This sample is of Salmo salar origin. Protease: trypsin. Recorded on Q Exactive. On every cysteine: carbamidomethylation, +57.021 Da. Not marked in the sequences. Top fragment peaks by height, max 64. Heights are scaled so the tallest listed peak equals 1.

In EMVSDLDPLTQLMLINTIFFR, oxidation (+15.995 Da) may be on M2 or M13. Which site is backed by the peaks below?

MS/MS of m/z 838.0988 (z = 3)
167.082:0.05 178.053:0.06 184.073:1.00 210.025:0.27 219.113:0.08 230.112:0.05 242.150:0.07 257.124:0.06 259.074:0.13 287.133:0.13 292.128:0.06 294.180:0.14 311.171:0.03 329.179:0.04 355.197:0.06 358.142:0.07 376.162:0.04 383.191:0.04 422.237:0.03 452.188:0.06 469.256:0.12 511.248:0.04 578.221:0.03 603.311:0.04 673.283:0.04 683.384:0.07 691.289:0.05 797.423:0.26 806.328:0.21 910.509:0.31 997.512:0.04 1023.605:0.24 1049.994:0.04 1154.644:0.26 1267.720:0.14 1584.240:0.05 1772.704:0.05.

The modification is placed on M2, which gives EM[Oxidation]VSDLDPLTQLMLINTIFFR. b(7) at 806.328, y(9) at 1154.644 and y(10) at 1267.720 will fit M2 but will not fit M13.

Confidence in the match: confident
Peak annotations: 230.112 [TQ internal], 242.150 [QL internal], 259.074 [b(2)-H2O], 311.171 [INT-H2O internal], 329.179 [INT internal], 358.142 [b(3)-H2O], 469.256 [y(3)], 578.221 [b(5)], 673.283 [b(6)-H2O], 683.384 [y(5)], 691.289 [b(6)], 797.423 [y(6)], 806.328 [b(7)], 910.509 [y(7)], 1023.605 [y(8)], 1154.644 [y(9)], 1267.720 [y(10)]